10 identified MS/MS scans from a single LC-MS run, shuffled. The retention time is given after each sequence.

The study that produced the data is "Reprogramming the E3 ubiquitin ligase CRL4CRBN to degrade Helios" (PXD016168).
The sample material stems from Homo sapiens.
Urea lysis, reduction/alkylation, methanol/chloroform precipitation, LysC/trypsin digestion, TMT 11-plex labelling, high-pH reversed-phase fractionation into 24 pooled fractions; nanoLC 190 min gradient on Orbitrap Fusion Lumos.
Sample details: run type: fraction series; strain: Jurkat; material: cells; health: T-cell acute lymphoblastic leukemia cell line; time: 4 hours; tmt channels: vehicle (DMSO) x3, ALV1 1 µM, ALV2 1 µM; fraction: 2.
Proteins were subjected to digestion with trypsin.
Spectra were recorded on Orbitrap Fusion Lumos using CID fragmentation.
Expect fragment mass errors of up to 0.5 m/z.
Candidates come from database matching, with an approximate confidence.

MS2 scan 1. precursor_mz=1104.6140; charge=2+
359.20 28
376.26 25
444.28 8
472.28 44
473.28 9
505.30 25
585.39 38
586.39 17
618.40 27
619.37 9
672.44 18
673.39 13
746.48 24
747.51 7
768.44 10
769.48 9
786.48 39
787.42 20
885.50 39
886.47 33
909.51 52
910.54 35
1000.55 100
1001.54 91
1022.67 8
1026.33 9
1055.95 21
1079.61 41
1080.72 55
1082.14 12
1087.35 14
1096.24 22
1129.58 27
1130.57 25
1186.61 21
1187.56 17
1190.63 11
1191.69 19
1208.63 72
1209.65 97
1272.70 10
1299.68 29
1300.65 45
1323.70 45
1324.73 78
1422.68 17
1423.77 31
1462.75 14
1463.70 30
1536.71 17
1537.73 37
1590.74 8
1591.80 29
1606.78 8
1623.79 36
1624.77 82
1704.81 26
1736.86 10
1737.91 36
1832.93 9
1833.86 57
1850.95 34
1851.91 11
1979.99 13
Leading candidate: (+229.16)-ELLSNVDEGIYQLEK(+229.16), probability 99%
Fragment assignments:
* 1000.55 = b7
* 1208.63 = y8
* 909.51 = y5
* 1323.70 = y9
* 472.28 = b2
* 1079.61 = y7
* 885.50 = b6
* 786.48 = b5
* 585.39 = b3
* 1623.79 = y12
* 910.54 = y5 isotope
* 1299.68 = b10
* 359.20 = b1
* 1129.58 = b8
* 618.40 = y3
* 505.30 = y2
* 376.26 = y1
* 746.48 = y4
* 1186.61 = b9
* 787.42 = b5 isotope
* 1191.69 = y8-NH3
* 672.44 = b4
* 1187.56 = b9 isotope
* 1536.71 = y11
* 586.39 = b3 isotope
* 1422.68 = y10
* 1462.75 = b11
* 1190.63 = y8-H2O
* 1736.86 = y13
* 768.44 = b5-H2O
* 473.28 = b2 isotope
* 619.37 = y3 isotope
* 1832.93 = b14
* 1606.78 = y12-NH3
* 1590.74 = b12
* 1022.67 = y6
* 444.28 = a2
* 747.51 = y4 isotope
RT (min): 176.8

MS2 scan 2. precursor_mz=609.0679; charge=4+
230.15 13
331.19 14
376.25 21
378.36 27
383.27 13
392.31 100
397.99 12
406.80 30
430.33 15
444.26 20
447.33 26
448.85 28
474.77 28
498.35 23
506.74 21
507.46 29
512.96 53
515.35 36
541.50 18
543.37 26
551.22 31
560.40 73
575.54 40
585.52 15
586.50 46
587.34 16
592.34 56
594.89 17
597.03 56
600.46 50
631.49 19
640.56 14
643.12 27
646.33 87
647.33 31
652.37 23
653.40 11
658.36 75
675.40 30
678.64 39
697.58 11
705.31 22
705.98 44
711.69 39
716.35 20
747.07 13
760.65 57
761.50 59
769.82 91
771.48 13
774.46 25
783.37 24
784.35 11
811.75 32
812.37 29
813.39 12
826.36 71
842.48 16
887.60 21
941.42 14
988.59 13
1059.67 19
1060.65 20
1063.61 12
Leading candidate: (+229.16)-MVADHLQFLHAEC(+57.02)HNIIR, probability 99%
Fragment assignments:
* 392.31 = b5++
* 769.82 = y12++
* 646.33 = b4
* 826.36 = y13++
* 597.03 = y14+++
* 512.96 = b7++
* 586.50 = b8++
* 575.54 = y9++
* 678.64 = b15+++
* 711.69 = b10++
* 515.35 = y4
* 811.75 = b12++
* 551.22 = y13+++
* 647.33 = b4 isotope
* 406.80 = y6++
* 812.37 = y6
* 448.85 = b6++
* 474.77 = b10+++
* 643.12 = b9++
* 783.37 = b5
* 652.37 = y5
* 705.31 = y11++
* 506.74 = y8++
* 716.35 = b16+++
* 541.50 = b12+++
* 594.89 = b13+++
* 640.56 = b14+++
* 941.42 = y7
* 383.27 = y3-H2O or b5-H2O++
* 747.07 = b11++
* 813.39 = y6 isotope
* 784.35 = b5 isotope
* 653.40 = y5 isotope
RT (min): 89.1

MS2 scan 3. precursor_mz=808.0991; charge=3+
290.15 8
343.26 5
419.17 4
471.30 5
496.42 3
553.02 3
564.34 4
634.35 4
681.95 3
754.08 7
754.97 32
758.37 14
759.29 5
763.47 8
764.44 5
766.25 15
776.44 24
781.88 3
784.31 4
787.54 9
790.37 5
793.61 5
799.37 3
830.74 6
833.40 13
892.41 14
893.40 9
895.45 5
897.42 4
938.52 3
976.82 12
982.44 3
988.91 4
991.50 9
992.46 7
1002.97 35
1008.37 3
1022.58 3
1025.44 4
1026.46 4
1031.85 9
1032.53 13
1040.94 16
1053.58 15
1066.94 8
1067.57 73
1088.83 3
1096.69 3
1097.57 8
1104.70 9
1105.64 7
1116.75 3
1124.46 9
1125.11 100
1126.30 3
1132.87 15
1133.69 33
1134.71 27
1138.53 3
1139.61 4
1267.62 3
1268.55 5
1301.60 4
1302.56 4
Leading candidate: (+229.16)-IQYEEVLYIQRPIEEDR, probability 99%
Fragment assignments:
* 1067.57 = b15++
* 1002.97 = b14++
* 754.97 = b10++
* 1040.94 = y16++
* 766.25 = y12++
* 892.41 = b5
* 758.37 = y6
* 833.40 = b11++
* 976.82 = y15++
* 1104.70 = b7
* 991.50 = b6
* 1124.46 = b16++
* 893.40 = b5 isotope
* 290.15 = y2
* 763.47 = b4
* 992.46 = b6 isotope
* 1105.64 = b7 isotope
* 343.26 = b1
* 759.29 = y6 isotope
* 764.44 = b4 isotope
* 471.30 = b2
* 419.17 = y3
* 897.42 = y7-NH3
* 1267.62 = b8
* 681.95 = b9-H2O++
RT (min): 132.5

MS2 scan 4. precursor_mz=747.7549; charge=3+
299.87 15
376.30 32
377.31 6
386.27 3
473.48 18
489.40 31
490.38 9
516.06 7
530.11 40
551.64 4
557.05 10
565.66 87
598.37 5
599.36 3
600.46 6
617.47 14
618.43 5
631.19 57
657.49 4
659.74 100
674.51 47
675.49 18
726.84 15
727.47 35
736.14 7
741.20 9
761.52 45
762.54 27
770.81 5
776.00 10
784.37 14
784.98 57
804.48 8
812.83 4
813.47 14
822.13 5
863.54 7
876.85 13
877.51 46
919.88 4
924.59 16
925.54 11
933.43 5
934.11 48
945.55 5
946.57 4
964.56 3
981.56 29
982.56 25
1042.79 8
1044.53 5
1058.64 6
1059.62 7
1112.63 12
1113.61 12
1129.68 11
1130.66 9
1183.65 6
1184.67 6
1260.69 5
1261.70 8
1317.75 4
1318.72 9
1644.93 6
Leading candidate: (+229.16)-RPDLYALAMGYSGQLK(+229.16), probability 99%
Fragment assignments:
* 659.74 = b10++
* 565.66 = b8++
* 631.19 = b9++
* 674.51 = y4
* 761.52 = y5
* 530.11 = b7++
* 376.30 = y1
* 489.40 = y2
* 981.56 = y7
* 762.54 = y5 isotope
* 473.48 = b6++
* 675.49 = y4 isotope
* 924.59 = y6
* 299.87 = b3++
* 784.37 = b12++
* 617.47 = y3
* 876.85 = b14++
* 1112.63 = y8
* 925.54 = y6 isotope
* 1129.68 = b8
* 557.05 = y8++ or b8-NH3++
* 1130.66 = b8 isotope
* 490.38 = y2 isotope
* 741.20 = b11++
* 1183.65 = y9
* 1058.64 = b7
* 600.46 = y3-NH3
* 377.31 = y1 isotope
* 598.37 = b3
* 945.55 = b6
* 1260.69 = b9
* 933.43 = b15++
* 618.43 = y3 isotope
* 1317.75 = b10
* 657.49 = y4-NH3
* 812.83 = b13++
* 386.27 = b1
* 964.56 = y7-NH3
RT (min): 158.0

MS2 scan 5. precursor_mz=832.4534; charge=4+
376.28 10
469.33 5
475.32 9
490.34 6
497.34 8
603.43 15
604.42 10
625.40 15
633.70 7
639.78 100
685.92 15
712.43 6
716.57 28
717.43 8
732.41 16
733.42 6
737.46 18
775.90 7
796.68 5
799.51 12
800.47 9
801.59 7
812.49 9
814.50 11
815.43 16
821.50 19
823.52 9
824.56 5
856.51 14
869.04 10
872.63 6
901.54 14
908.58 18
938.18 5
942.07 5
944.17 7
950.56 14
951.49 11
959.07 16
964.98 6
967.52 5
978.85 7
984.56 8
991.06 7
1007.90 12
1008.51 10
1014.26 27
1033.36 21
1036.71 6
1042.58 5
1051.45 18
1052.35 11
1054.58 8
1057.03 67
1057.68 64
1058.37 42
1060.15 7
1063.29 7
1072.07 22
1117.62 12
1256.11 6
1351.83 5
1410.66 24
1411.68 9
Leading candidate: (+229.16)-GPIQSSGPTIQDYLNRPRPTWEEVK(+229.16), probability 98%
Fragment assignments:
* 639.78 = y13+++
* 1014.26 = y24+++
* 1410.66 = b12
* 908.58 = b22+++
* 737.46 = b18+++
* 959.07 = y13++
* 685.92 = y9++
* 625.40 = b4
* 856.51 = b7
* 1117.62 = y7
* 799.51 = b6
* 604.42 = y3
* 376.28 = y1
* 1411.68 = b12 isotope
* 475.32 = y2
* 497.34 = b3
* 1054.58 = b9
* 712.43 = b5
* 469.33 = a3
* 1351.83 = y21++
RT (min): 129.9

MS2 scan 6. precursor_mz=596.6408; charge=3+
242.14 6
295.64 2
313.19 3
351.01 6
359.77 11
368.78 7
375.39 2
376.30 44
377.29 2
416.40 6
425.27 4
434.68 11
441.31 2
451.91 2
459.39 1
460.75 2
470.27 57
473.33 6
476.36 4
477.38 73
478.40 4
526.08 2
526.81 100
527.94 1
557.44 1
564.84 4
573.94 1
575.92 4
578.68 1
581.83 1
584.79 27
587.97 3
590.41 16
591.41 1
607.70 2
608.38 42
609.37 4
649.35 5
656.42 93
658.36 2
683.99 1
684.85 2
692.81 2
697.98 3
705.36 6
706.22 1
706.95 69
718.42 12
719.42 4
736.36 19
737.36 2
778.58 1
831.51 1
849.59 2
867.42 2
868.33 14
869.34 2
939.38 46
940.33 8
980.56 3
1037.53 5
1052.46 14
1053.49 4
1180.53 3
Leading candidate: (+229.16)-DC(+57.02)EAYALQMTK(+229.16), probability 99%
Fragment assignments:
* 526.81 = b7++
* 656.42 = b9++
* 477.38 = y2
* 706.95 = b10++
* 470.27 = b6++
* 939.38 = b6
* 376.30 = y1
* 608.38 = y3
* 736.36 = y4
* 868.33 = b5
* 1052.46 = b7
* 718.42 = y4-H2O
* 359.77 = y4-H2O++
* 434.68 = b5++
* 940.33 = b6 isotope
* 368.78 = y4++
* 705.36 = b4
* 416.40 = y5-H2O++
* 425.27 = y5++
* 609.37 = y3 isotope
* 478.40 = y2 isotope
* 1053.49 = b7 isotope
* 1180.53 = b8
* 697.98 = b10-H2O++
* 451.91 = y6-H2O++
* 737.36 = y4 isotope
* 377.29 = y1 isotope
* 869.34 = b5 isotope
* 706.22 = b4 isotope
RT (min): 84.1

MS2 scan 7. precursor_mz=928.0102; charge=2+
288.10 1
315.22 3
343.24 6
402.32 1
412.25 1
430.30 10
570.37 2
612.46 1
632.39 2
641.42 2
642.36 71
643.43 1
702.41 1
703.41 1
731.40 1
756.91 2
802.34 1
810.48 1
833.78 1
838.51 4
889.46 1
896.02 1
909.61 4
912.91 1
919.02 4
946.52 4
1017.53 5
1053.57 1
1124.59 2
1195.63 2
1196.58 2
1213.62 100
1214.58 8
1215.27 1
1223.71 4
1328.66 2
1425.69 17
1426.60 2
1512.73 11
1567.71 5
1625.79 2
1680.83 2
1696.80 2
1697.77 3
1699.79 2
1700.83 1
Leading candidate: (+229.16)-LSPDPVAGSAVSQELR, probability 99%
Fragment assignments:
* 1213.62 = y12
* 642.36 = b4
* 1425.69 = y14
* 1512.73 = y15
* 430.30 = b2
* 1214.58 = y12 isotope
* 343.24 = b1
* 1017.53 = y10
* 1567.71 = b14
* 1223.71 = b11
* 838.51 = b6
* 909.61 = b7
* 946.52 = y9
* 919.02 = precursor-H2O++
* 315.22 = a1
* 1426.60 = y14 isotope
* 632.39 = y5
* 1124.59 = b10
* 643.43 = b4 isotope
* 402.32 = a2
* 731.40 = y6
* 1053.57 = b9
* 412.25 = b2-H2O
RT (min): 96.6

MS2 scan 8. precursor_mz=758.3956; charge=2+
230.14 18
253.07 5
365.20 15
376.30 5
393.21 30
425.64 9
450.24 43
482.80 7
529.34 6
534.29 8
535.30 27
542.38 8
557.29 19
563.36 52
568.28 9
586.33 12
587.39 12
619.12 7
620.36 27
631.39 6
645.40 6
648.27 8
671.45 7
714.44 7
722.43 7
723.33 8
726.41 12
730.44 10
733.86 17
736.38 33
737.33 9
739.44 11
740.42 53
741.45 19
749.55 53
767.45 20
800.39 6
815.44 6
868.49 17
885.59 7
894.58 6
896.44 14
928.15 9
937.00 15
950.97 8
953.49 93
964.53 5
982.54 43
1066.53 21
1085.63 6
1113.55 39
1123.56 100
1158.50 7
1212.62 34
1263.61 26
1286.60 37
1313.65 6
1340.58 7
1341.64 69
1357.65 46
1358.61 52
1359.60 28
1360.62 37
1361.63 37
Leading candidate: (+229.16)-YGIGFTNMVER, probability 99%
Fragment assignments:
* 1123.56 = y10
* 953.49 = y8
* 1341.64 = b10
* 749.55 = precursor-H2O++
* 563.36 = b3
* 982.54 = b7
* 450.24 = b2
* 1113.55 = b8
* 1212.62 = b9
* 393.21 = b1
* 535.30 = a3
* 620.36 = b4
* 1066.53 = y9
* 767.45 = b5
* 868.49 = b6
* 365.20 = a1
* 896.44 = y7
* 739.44 = a5
* 648.27 = y5
* 534.29 = y4
* 1085.63 = a8
* 631.39 = y5-NH3
* 1313.65 = a10
* 964.53 = b7-H2O
RT (min): 110.8

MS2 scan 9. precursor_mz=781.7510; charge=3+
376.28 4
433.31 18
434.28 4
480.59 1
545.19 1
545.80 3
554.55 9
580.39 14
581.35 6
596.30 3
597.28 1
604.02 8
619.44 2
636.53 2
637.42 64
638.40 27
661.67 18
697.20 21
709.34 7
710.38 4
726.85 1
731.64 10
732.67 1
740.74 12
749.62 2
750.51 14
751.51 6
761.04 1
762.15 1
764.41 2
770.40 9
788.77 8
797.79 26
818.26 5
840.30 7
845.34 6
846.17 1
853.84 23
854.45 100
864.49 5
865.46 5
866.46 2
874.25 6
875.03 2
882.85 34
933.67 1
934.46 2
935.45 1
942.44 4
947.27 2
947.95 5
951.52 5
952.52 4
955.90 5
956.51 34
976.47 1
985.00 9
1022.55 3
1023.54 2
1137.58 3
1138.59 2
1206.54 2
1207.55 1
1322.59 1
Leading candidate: (+229.16)-NHDLPATEVDASNIGFGK(+229.16), probability 99%
Fragment assignments:
* 637.42 = y4
* 882.85 = b15++
* 638.40 = y4 isotope
* 797.79 = b13++
* 853.84 = b14++
* 697.20 = b11++
* 433.31 = y2
* 661.67 = b10++ or y17-H2O+++
* 580.39 = y3
* 750.51 = y5
* 740.74 = b12++
* 731.64 = b12-H2O++
* 554.55 = b8++
* 604.02 = b9++
* 709.34 = b4
* 581.35 = y3 isotope
* 751.51 = y5 isotope
* 864.49 = y6
* 951.52 = y7
* 434.28 = y2 isotope
* 710.38 = b4 isotope
* 376.28 = y1
* 596.30 = b3
* 1137.58 = y9
* 1022.55 = y8
* 1138.59 = y9 isotope
* 1023.54 = y8 isotope
* 597.28 = b3 isotope
RT (min): 91.9

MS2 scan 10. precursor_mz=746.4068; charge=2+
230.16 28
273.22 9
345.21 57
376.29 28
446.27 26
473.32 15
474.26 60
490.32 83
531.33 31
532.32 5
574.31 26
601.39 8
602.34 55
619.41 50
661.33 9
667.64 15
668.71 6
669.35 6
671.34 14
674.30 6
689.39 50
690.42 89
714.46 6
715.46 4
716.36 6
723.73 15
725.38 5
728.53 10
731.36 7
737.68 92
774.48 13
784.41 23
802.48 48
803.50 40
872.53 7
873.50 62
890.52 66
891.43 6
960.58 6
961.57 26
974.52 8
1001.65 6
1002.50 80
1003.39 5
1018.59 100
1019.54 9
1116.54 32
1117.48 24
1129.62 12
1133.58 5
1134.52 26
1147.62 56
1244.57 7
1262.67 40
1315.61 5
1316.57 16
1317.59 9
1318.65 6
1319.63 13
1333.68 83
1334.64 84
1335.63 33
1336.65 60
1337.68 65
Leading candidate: (+229.16)-DEGASLAENK(+229.16), probability 99%
Fragment assignments:
* 1018.59 = y8
* 737.68 = precursor-H2O++
* 690.42 = y4
* 490.32 = y2
* 1002.50 = b8
* 890.52 = y6
* 873.50 = b7
* 474.26 = b2
* 345.21 = b1
* 1147.62 = y9
* 602.34 = b4
* 689.39 = b5
* 619.41 = y3
* 802.48 = b6
* 803.50 = y5
* 1116.54 = b9
* 531.33 = b3
* 376.29 = y1
* 446.27 = a2
* 961.57 = y7
* 574.31 = a4 or y9++
* 1117.48 = b9 isotope
* 784.41 = b6-H2O
* 473.32 = y2-NH3
* 671.34 = b5-H2O
* 774.48 = a6
* 1129.62 = y9-H2O
* 661.33 = a5
* 1019.54 = y8 isotope
* 601.39 = y3-H2O
* 974.52 = a8
* 872.53 = y6-H2O
* 1001.65 = y8-NH3
* 891.43 = y6 isotope
* 532.32 = b3 isotope
* 1003.39 = b8 isotope
RT (min): 27.2